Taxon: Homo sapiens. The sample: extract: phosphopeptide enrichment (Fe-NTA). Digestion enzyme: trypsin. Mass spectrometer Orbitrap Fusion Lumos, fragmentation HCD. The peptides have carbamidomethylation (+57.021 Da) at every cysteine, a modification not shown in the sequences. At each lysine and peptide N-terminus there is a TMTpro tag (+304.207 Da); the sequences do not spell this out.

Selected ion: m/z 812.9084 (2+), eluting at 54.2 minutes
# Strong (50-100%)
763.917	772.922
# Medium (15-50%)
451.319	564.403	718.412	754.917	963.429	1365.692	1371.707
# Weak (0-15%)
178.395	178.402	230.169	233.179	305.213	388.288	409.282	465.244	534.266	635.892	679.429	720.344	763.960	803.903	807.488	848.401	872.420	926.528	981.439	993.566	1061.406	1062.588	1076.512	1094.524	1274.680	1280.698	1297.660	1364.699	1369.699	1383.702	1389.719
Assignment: CS[Phospho]WQDLK - 0.99
Modified residues: phosphorylation on S2
Measured neutral mass: 1623.802 Da
Order not shown by the fragments: none
Fragment matches:
- cleaved tag, 305.21
- y1, 451.32
- b1, 465.24
- b2-H3PO4, 534.27
- y2, 564.40
- y3, 679.43
- b3-H3PO4, 720.34
- precursor-H3PO4^2, 763.92
- precursor-H2O^2, 803.90
- y4, 807.49
- b4-H3PO4, 848.40
- b5-H3PO4, 963.43
- y5, 993.57
- b5, 1061.41
- y6-H3PO4, 1062.59
- b6-H3PO4, 1076.51